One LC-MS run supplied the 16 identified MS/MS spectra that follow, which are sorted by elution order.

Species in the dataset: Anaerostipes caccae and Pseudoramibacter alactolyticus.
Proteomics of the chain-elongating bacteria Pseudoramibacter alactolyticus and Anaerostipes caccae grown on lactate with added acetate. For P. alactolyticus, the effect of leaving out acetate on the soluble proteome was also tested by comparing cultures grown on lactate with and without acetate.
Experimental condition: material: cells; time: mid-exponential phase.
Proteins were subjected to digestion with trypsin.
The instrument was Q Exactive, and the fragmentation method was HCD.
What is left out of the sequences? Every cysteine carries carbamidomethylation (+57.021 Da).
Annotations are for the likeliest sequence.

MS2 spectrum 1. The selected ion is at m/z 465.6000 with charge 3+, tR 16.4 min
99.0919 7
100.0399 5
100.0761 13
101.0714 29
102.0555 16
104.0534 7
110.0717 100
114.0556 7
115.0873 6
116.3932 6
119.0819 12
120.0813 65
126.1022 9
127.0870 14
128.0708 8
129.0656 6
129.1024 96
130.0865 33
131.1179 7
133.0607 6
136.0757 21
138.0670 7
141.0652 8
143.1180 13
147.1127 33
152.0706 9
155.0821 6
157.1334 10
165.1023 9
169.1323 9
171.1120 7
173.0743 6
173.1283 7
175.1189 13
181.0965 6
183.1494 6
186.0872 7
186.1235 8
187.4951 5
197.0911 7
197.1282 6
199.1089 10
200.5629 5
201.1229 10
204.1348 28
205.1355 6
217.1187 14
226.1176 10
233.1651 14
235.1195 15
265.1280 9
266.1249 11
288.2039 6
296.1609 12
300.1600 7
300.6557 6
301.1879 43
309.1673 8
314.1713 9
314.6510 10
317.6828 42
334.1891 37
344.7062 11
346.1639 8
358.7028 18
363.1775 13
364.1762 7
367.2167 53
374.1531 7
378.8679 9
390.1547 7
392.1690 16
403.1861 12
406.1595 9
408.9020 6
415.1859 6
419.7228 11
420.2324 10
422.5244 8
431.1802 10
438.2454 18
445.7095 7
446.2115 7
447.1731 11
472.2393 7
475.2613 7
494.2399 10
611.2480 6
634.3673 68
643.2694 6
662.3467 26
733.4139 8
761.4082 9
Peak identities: 147.11: y1 +K, 204.13: y2 +G, 301.19: y3 +P, 438.25: y4 +H, 634.37: y6 +PV, 317.68: y6^2, 367.22: y7^2 +V, 129.10: b2^2 +KK, 662.35: b5 +EEF, 761.41: b6 +V, 130.09: y1-17, 186.12: y2-18, 420.23: y4-18, 358.70: y7-17^2, 127.09: int. PG-28, 155.08: int. PG, 169.13: int. VP-28, 197.13: int. VP, 235.12: int. HP, 334.19: int. PVH, 406.16: int. EEF, 102.06: Imm-E, 110.07: Imm-H, 120.08: Imm-F
Best candidate: KKEEFVPVHPGK
Chance of being right: 0.99
Close rivals: none close

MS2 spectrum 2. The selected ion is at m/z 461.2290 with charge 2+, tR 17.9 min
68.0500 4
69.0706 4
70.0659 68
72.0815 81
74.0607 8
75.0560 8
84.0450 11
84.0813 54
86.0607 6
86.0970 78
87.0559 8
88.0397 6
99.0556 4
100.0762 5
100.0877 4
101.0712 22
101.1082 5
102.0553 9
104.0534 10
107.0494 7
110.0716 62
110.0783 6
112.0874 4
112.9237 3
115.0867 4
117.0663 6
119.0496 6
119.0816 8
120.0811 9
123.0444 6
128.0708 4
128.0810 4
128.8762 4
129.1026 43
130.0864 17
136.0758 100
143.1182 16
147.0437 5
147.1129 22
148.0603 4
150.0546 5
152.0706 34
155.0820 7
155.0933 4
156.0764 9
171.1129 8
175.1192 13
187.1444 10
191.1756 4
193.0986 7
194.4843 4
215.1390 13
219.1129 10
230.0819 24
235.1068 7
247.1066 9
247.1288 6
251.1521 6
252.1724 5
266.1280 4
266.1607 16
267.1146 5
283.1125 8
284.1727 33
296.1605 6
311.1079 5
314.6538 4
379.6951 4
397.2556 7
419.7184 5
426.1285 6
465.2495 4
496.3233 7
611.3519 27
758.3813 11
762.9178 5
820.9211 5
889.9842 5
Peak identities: 147.11: y1 +K, 284.17: y2 +H, 397.26: y3 +I, 496.32: y4 +V, 611.35: y5 +D, 758.38: y6 +M(ox), 379.70: y6^2, 311.11: b2 +YM(ox), 426.13: b3 +D, 129.10: y1-18, 130.09: y1-17, 266.16: y2-18, 247.11: b2-64, 283.11: a2, 251.15: int. IH, 72.08: Imm-V, 84.08: Imm-K-17, 86.10: Imm-L/I, 88.04: Imm-D, 101.11: Imm-K, 104.05: Imm-M, 110.07: Imm-H, 136.08: Imm-Y
Best candidate: YM(ox)DVIHK
Chance of being right: 0.99
Close rivals: none close

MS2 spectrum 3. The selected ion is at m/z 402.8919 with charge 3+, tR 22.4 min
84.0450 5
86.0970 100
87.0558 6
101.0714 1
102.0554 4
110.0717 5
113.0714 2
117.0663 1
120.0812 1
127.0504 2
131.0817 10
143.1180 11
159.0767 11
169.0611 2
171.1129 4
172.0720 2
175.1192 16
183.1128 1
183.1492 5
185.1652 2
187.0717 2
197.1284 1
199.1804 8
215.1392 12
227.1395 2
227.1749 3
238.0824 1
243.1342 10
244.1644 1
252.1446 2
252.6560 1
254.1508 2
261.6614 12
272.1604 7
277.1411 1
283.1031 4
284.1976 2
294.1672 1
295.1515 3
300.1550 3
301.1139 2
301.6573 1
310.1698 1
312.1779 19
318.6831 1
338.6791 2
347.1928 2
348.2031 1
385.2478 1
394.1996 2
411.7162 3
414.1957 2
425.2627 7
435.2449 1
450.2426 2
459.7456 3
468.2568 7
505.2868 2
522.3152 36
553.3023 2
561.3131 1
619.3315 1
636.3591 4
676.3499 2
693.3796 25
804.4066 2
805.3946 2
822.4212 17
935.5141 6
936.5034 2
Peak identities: 175.12: y1 +R, 312.18: y2 +H, 425.26: y3 +I, 522.32: y4 +P, 261.66: y4^2, 636.36: y5 +N, 318.68: y5^2, 693.38: y6 +G, 347.19: y6^2, 822.42: y7 +E, 411.72: y7^2, 935.51: y8 +L, 468.26: y8^2, 159.08: b2 +TG, 272.16: b3 +I, 385.25: b4 +L, 294.17: y2-18, 295.15: y2-17, 505.29: y4-17, 619.33: y5-17, 310.17: y5-17^2, 676.35: y6-17, 338.68: y6-17^2, 804.41: y7-18, 805.39: y7-17, 459.75: y8-17^2, 254.15: b3-18, 131.08: a2, 244.16: a3, 143.12: int. GI-28, 169.06: int. EG-18, 171.11: int. GI, 172.07: int. GN, 187.07: int. EG, 199.18: int. IL-28, 215.14: int. LE-28, 227.17: int. IL, 243.13: int. LE, 283.10: int. EGN-18, 284.20: int. GIL, 300.16: int. LEG, 301.11: int. EGN, 348.20: int. PIH, 414.20: int. LEGN, 84.05: Imm-E-18, 86.10: Imm-L/I, 87.06: Imm-N, 102.06: Imm-E, 110.07: Imm-H
Best candidate: TGILEGNPIHR
Chance of being right: 0.99
Close rivals: none close

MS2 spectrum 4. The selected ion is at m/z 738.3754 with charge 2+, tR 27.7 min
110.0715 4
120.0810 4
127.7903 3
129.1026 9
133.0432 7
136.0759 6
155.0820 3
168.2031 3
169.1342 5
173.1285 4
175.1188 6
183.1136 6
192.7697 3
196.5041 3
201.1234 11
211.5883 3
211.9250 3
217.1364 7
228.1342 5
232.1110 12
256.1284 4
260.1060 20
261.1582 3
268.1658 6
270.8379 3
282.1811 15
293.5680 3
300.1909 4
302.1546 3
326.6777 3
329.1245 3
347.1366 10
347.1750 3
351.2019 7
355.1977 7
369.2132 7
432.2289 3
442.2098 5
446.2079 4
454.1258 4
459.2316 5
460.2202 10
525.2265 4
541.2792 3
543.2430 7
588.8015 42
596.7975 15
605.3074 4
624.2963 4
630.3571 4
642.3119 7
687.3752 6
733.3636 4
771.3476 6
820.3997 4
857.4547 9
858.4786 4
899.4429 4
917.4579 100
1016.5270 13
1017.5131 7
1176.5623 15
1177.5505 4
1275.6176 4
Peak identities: 605.31: y5, 733.36: y7 +GA, 820.40: y8 +S, 917.46: y9 +P, 459.23: y9^2, 1016.53: y10 +V, 1176.56: y11 +C, 1275.62: y12 +V, 201.12: b2 +IS, 300.19: b3 +V, 460.22: b4 +C, 129.10: y1-18, 899.44: y9-18, 183.11: b2-18, 282.18: b3-18, 442.21: b4-18, 541.28: b5-18, 173.13: a2, 432.23: a4, 232.11: int. VC-28, 260.11: int. VC, 329.12: int. SVC-18, 347.14: int. SVC, 446.21: int. SVCV, 543.24: int. PSGATE, 133.04: Imm-C(cam)
Best candidate: ISVCVPSGATEVEK
Chance of being right: 0.99
Close rivals: none close

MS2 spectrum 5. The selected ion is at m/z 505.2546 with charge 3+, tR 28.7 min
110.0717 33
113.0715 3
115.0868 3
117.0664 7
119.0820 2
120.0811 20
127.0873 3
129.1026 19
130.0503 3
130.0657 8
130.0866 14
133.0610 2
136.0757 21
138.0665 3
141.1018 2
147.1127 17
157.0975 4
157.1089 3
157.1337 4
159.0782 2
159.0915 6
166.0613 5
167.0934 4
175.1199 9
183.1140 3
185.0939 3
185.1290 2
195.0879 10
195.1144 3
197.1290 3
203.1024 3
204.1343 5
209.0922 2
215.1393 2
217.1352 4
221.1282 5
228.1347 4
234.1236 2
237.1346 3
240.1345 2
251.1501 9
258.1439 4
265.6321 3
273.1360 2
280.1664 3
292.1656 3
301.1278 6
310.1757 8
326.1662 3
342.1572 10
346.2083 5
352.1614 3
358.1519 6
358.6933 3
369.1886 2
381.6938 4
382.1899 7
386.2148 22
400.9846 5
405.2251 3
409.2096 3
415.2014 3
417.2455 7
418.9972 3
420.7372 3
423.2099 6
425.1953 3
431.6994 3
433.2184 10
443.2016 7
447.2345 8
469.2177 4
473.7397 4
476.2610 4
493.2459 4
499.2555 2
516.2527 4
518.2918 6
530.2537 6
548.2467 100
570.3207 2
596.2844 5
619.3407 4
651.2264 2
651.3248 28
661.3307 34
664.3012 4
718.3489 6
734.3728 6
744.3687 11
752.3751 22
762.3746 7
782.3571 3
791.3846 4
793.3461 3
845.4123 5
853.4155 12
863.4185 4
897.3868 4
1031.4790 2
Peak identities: 147.11: y1 +K, 310.18: y2 +Y, 447.23: y3 +H, 651.32: y5 +FG, 326.17: y5^2, 752.38: y6 +T, 853.42: y7 +T, 433.22: b3 +RFE, 548.25: b4 +D, 661.33: b5 +L, 762.37: b6 +T, 381.69: b6^2, 863.42: b7 +T, 129.10: y1-18, 130.09: y1-17, 292.17: y2-18, 744.37: b6-18, 845.41: b7-18, 423.21: b7-18^2, 405.23: a3, 167.09: int. GH-28, 185.09: int. TT-18, 195.09: int. GH, 197.13: int. LT-18, 203.10: int. TT, 215.14: int. LT, 273.14: int. HY-28, 301.13: int. HY, 342.16: int. FGH, 358.15: int. GHY, 443.20: int. TFGH, 110.07: Imm-H, 120.08: Imm-F, 136.08: Imm-Y
Best candidate: RFEDLTTFGHYK
Chance of being right: 0.99
Close rivals: none close
Apparently also in the isolation window: MLHVDWDTTAAQK/3 at m/z 505.91, with 346.21: y3, 382.19: b3, 417.25: y4, 518.29: y5, 596.28: b5, 619.34: y6, 897.39: b7

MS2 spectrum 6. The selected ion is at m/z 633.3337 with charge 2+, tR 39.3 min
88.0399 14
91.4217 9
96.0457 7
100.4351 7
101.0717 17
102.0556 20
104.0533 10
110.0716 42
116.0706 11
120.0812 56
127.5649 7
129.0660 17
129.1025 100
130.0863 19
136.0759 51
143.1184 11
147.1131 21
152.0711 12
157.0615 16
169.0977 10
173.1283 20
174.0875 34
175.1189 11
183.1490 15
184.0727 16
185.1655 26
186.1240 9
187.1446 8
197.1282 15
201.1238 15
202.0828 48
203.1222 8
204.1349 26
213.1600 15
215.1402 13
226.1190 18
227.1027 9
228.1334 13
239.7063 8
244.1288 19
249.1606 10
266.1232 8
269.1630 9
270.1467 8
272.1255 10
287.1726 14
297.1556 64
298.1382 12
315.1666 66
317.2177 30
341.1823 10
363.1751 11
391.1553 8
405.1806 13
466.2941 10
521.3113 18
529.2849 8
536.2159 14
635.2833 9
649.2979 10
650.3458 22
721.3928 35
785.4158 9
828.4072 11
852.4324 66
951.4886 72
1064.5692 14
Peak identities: 147.11: y1 +K, 204.13: y2 +G, 317.22: y3 +I, 521.31: y5 +GF, 650.35: y6 +E, 721.39: y7 +A, 852.43: y8 +M, 951.49: y9 +V, 1064.57: y10 +I, 202.08: b2 +NS, 315.17: b3 +I, 129.10: y1-18, 130.09: y1-17, 186.12: y2-18, 184.07: b2-18, 297.16: b3-18, 298.14: b3-17, 174.09: a2, 287.17: a3, 173.13: int. SI-28, 185.17: int. IV-28, 201.12: int. SI, 213.16: int. IV, 405.18: int. AEGF, 102.06: Imm-E, 104.05: Imm-M, 120.08: Imm-F
Best candidate: NSIVMAEGFIGK
Chance of being right: 0.99
Close rivals: none close

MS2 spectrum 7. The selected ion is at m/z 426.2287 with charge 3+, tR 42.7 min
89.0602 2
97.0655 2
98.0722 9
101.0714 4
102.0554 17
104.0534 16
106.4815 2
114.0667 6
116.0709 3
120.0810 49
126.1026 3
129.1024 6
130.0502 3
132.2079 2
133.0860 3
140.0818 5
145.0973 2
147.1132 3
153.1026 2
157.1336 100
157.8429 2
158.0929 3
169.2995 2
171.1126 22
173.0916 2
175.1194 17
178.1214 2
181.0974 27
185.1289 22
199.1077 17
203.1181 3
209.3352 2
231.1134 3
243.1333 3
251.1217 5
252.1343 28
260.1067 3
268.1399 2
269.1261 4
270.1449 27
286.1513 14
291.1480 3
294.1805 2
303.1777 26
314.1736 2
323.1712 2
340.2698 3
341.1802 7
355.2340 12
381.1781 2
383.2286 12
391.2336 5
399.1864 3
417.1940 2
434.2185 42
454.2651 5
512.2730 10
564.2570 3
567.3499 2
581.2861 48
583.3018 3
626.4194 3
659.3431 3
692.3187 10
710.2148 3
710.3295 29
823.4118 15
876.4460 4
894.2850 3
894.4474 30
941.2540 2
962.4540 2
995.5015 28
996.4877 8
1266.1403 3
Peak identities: 175.12: y1 +R, 303.18: y2 +Q, 434.22: y3 +M, 581.29: y4 +F, 291.15: y4^2, 710.33: y5 +E, 823.41: y6 +I, 894.45: y7 +A, 995.50: y8 +T, 185.13: b2 +AI, 383.23: b4 +PT, 454.27: b5 +A, 567.35: b6 +I, 158.09: y1-17, 286.15: y2-17, 417.19: y3-17, 564.26: y4-17, 692.32: y5-18, 876.45: y7-18, 157.13: a2, 355.23: a4, 145.10: int. TA-28, 171.11: int. PT-28, 173.09: int. TA, 181.10: int. PT-18, 199.11: int. PT, 243.13: int. IE, 252.13: int. PTA-18, 260.11: int. MQ, 270.14: int. PTA, 314.17: int. AIE, 512.27: int. PTAIE, 659.34: int. PTAIEF, 101.07: Imm-Q, 102.06: Imm-E, 104.05: Imm-M, 120.08: Imm-F
Best candidate: AIPTAIEFMQR
Chance of being right: 0.99
Close rivals: none close

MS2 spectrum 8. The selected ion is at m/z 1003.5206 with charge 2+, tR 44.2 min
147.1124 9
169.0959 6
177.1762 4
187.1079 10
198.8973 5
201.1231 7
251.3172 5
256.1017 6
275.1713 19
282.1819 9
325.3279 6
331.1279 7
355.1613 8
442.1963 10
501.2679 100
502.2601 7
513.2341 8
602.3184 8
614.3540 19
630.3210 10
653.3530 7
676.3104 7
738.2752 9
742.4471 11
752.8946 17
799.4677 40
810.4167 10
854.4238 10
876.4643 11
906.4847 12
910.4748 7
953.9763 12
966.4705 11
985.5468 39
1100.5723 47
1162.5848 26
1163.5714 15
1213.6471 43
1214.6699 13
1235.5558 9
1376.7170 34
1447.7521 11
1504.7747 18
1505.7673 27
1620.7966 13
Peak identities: 147.11: y1 +K, 275.17: y3 +GA, 501.27: y5 +PE, 614.35: y6 +L, 742.45: y7 +K, 799.47: y8 +G, 985.55: y9 +W, 1100.57: y10 +D, 1213.65: y11 +I, 1376.72: y12 +Y, 1447.75: y13 +A, 1504.77: y14 +G, 752.89: y14^2, 810.42: y15^2 +D, 910.47: y17^2 +LS, 953.98: y18^2 +S, 187.11: b2 +VS, 502.26: b5 +LSD, 630.32: b7 +GA, 1505.77: b14, 201.12: y2-17, 169.10: b2-18, 282.18: b3-18, 602.32: a7, 331.13: int. SDGA, 355.16: int. PEGA
Best candidate: VSLSDGAYIDWGKLPEGAK
Chance of being right: 0.99
Close rivals: none close

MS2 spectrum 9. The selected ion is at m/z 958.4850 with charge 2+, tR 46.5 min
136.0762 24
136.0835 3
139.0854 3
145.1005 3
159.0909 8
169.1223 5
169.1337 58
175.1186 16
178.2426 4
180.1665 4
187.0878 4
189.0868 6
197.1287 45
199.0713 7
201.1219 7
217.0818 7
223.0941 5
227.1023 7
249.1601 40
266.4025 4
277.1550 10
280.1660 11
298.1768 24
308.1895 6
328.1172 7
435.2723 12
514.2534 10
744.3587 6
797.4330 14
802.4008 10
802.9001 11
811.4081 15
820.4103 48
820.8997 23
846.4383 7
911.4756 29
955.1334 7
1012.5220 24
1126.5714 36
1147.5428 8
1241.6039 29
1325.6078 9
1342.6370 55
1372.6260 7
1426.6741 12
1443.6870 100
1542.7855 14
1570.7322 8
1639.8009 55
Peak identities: 175.12: y1 +R, 435.27: y3 +FL, 797.43: y6 +SFQ, 911.48: y7 +N, 1012.52: y8 +T, 1126.57: y9 +N, 1241.60: y10 +D, 1342.64: y11 +T, 1443.69: y12 +T, 1639.80: y14 +PV, 820.41: y14^2, 277.16: b2 +YI, 1325.61: y11-17, 1426.67: y12-17, 811.41: y14-18^2, 249.16: a2, 169.13: int. PV-28, 189.09: int. TD-28, 197.13: int. PV, 199.07: int. TD-18, 201.12: int. VT, 217.08: int. TD, 280.17: int. PVT-18, 298.18: int. PVT, 514.25: int. PVTTD, 136.08: Imm-Y
Best candidate: YIPVTTDNTNSFQFLR
Chance of being right: 0.99
Close rivals: none close

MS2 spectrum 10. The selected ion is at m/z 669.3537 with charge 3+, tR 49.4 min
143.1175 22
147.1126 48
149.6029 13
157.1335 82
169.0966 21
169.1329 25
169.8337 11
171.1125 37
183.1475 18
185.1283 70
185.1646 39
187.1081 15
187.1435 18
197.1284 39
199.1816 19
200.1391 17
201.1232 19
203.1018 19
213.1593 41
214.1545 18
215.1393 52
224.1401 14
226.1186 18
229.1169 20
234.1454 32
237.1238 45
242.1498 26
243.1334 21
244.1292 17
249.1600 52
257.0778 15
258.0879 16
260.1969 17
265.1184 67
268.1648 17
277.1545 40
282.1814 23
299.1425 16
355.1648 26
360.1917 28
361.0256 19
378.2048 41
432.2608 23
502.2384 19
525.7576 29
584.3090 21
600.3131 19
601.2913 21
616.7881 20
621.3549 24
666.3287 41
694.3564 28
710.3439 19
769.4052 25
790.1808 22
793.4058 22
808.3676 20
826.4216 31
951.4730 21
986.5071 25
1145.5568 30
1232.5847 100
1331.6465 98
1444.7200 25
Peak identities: 147.11: y1 +K, 769.41: y6, 826.42: y7 +G, 1145.56: y10 +GDF, 1232.58: y11 +S, 616.79: y11^2, 1331.65: y12 +V, 666.33: y12^2, 1444.72: y13 +I, 185.13: b2 +AL, 157.13: a2, 226.12: int. VSG-18, 244.13: int. VSG, 360.19: int. ITY-18, 378.20: int. ITY
Best candidate: ALITYIVSGDFGYETTKK
Chance of being right: 0.90
Close rivals: none close

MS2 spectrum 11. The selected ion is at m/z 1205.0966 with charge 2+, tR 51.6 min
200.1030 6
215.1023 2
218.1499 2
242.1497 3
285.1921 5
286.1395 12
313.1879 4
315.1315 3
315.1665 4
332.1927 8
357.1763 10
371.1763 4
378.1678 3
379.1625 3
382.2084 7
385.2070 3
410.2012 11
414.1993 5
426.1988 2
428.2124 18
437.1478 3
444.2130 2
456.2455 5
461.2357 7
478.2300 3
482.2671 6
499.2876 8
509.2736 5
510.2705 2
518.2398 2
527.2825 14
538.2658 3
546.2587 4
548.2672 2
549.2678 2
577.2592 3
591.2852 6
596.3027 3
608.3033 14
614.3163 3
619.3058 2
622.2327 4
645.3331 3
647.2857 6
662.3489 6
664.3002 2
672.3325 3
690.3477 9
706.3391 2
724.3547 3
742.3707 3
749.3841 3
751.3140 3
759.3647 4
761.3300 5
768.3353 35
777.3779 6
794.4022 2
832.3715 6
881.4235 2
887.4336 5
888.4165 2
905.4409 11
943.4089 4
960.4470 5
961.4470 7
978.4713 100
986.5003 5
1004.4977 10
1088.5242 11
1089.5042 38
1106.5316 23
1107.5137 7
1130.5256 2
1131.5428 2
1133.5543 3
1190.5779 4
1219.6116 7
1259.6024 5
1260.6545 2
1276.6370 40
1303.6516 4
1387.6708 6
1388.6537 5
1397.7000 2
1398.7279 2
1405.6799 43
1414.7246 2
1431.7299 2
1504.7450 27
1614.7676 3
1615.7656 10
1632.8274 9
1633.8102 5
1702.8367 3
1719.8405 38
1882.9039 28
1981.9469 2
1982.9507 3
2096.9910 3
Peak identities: 218.15: y2 +AK, 332.19: y3 +N, 461.24: y4 +E, 608.30: y5 +F, 768.34: y6 +C, 881.42: y7 +I, 978.47: y8 +P, 1106.53: y9 +Q, 1219.61: y10 +I, 1276.64: y11 +G, 1405.68: y12 +E, 1504.75: y13 +V, 1719.84: y15 +SQ, 1882.90: y16 +Y, 2096.99: y18 +DV, 200.10: b3 +AAG, 313.19: b4 +L, 428.21: b5 +D, 527.28: b6 +V, 690.35: b7 +Y, 777.38: b8 +S, 905.44: b9 +Q, 1004.50: b10 +V, 1133.55: b11 +E, 1190.58: b12 +G, 1303.65: b13 +I, 315.17: y3-17, 444.21: y4-17, 751.31: y6-17, 961.45: y8-17, 1088.52: y9-18, 1089.50: y9-17, 1259.60: y11-17, 1387.67: y12-18, 1388.65: y12-17, 1615.77: y14-17, 410.20: b5-18, 509.27: b6-18, 672.33: b7-18, 759.36: b8-18, 887.43: b9-18, 888.42: b9-17, 986.50: b10-18, 285.19: a4, 499.29: a6, 662.35: a7, 749.38: a8, 215.10: int. DV, 242.15: int. IQ, 286.14: int. GLD, 315.13: int. ENA, 357.18: int. QVE, 371.18: int. PIC, 378.17: int. DVY, 379.16: int. YSQ, 385.21: int. GLDV, 414.20: int. QVEG, 437.15: int. CFE, 478.23: int. VYSQ, 518.24: int. PICF, 647.29: int. PICFE, 761.33: int. PICFEN
Best candidate: AAGLDVYSQVEGIQPICFENAK
Chance of being right: 0.99
Close rivals: none close

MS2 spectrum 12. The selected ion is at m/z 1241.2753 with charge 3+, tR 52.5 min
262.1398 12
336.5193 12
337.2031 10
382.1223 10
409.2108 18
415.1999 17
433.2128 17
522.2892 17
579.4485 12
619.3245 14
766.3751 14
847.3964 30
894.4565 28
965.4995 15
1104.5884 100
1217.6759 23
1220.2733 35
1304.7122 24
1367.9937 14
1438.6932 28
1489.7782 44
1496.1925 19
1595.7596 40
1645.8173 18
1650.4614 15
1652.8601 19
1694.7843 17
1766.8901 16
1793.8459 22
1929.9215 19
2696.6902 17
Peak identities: 262.14: y2 +DK, 409.21: y3 +F, 522.29: y4 +I, 766.38: y6 +ED, 894.46: y7 +K, 1104.59: y9 +PI, 1217.68: y10 +L, 1304.71: y11 +S, 1489.78: y13 +GQ, 1652.86: y14 +Y, 1766.89: y15 +N, 1929.92: y16 +Y, 965.50: y16^2, 1595.76: y27^2, 433.21: b4, 847.40: b15^2, 415.20: b4-18
Best candidate: ALTM(ox)VSLDSMKDQQEVYNYGQSLPIKEDIFDK
Chance of being right: 0.90
Close rivals: none close

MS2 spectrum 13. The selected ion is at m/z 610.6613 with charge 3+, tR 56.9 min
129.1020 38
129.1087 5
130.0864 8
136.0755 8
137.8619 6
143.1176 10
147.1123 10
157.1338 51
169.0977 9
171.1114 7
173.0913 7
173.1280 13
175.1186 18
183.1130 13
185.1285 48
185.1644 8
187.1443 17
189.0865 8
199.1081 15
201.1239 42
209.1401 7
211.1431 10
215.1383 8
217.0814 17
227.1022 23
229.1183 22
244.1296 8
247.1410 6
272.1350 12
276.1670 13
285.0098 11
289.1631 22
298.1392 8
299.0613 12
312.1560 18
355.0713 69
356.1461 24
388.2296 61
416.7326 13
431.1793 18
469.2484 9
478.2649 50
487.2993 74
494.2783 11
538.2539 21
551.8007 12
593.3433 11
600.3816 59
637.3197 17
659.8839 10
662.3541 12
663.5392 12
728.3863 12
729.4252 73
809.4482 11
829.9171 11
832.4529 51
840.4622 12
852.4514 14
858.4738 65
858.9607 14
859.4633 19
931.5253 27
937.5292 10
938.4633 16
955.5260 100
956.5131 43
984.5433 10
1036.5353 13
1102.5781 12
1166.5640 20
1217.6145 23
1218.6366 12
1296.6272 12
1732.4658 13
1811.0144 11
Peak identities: 175.12: y1 +R, 289.16: y2 +N, 388.23: y3 +V, 487.30: y4 +V, 600.38: y5 +L, 729.43: y6 +E, 858.47: y7 +E, 955.53: y8 +P, 478.26: y8^2, 1102.58: y9 +F, 551.80: y9^2, 1217.61: y10 +D, 185.13: b2 +AL, 728.39: b7, 272.14: y2-17, 840.46: y7-18, 157.13: a2, 173.13: int. LS-28, 183.11: int. LS-18, 189.09: int. SE-28, 199.11: int. PE-28, 201.12: int. LS, 217.08: int. SE, 227.10: int. PE, 229.12: int. EV, 356.15: int. PEE, 431.18: int. SEVD
Best candidate: ALLSEVDFPEELVVNR
Chance of being right: 0.99
Close rivals: none close

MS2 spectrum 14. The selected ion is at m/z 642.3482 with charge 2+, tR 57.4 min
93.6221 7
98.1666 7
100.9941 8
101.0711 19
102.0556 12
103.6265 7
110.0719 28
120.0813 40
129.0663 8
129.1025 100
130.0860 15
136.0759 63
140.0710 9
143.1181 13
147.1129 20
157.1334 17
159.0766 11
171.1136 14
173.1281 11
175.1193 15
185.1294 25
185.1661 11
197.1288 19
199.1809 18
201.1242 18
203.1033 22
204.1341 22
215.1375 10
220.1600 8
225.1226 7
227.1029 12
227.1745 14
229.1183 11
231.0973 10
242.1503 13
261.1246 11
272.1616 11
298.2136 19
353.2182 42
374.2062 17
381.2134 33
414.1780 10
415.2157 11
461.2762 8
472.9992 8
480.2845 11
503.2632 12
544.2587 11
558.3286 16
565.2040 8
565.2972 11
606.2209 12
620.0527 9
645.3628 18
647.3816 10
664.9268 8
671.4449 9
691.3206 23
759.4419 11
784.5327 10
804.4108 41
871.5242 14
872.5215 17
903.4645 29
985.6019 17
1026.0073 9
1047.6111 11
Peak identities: 147.11: y1 +K, 415.22: y3 +HM, 544.26: y4 +E, 691.32: y5 +F, 804.41: y6 +L, 903.46: y7 +V, 225.12: b2 +(pyro)-QL, 381.21: b4 +GV, 480.28: b5 +V, 129.10: y1-18, 130.09: y1-17, 261.12: y2-17, 197.13: a2, 353.22: a4, 414.18: int. FEH, 101.07: Imm-Q, 102.06: Imm-E, 110.07: Imm-H, 120.08: Imm-F
Best candidate: (pyro)-QLGVVLFEHMK
Chance of being right: 0.99
Close rivals: none close

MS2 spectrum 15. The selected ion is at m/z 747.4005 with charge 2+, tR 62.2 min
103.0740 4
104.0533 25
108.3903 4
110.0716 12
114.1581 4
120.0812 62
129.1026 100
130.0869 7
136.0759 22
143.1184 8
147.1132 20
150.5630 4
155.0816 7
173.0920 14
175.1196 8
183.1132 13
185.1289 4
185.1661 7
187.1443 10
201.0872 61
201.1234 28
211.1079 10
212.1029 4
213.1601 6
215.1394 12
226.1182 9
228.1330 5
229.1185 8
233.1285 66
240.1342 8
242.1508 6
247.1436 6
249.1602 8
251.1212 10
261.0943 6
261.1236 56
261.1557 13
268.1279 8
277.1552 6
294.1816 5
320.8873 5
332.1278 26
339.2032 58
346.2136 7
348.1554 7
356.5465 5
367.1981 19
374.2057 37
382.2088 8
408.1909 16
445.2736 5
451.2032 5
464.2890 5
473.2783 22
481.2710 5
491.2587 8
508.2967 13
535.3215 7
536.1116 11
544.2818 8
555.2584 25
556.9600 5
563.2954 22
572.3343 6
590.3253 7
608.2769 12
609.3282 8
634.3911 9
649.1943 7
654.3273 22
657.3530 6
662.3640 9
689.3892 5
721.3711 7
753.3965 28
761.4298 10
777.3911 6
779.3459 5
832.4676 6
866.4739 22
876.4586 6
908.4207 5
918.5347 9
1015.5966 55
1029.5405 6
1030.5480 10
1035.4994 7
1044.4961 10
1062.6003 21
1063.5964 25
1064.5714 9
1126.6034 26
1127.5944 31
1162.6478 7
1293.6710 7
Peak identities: 147.11: y1 +K, 294.18: y2 +F, 464.29: y4 +GI, 535.32: y5 +A, 634.39: y6 +V, 918.53: y9 +GNI, 1015.60: y10 +P, 508.30: y10^2, 1162.65: y11 +F, 201.09: b2 +AE, 332.13: b3 +M, 129.10: y1-18, 130.09: y1-17, 277.16: y2-17, 173.09: a2, 228.13: int. VAG, 242.15: int. AGI, 382.21: int. PGNI, 104.05: Imm-M, 120.08: Imm-F
Best candidate: AEMFPGNIVAGIFK
Chance of being right: 0.99
Close rivals: none close

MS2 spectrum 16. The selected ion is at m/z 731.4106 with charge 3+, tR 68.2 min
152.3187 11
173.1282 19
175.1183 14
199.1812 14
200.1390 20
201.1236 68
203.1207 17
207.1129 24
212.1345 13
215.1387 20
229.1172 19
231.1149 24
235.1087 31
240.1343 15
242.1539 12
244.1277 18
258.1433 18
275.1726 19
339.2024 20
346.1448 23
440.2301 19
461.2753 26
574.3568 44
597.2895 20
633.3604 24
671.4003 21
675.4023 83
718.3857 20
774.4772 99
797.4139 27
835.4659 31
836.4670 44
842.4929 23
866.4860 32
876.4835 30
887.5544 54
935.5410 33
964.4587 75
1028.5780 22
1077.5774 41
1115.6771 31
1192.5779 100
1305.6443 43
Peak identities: 275.17: y2 +QK, 461.28: y4 +SV, 574.36: y5 +L, 675.40: y6 +T, 774.48: y7 +V, 887.55: y8 +I, 1115.68: y10 +DI, 229.12: b2 +LD, 633.36: b5 +KYL, 964.46: b8 +TDD, 1192.58: b10 +ID, 1305.64: b11 +I, 866.49: b15^2, 258.14: y2-17, 339.20: b3-18, 201.12: a2, 215.14: int. LT, 244.13: int. DK
Best candidate: LDKYLTDDIDIIVTLSVQK
Chance of being right: 0.99
Close rivals: none close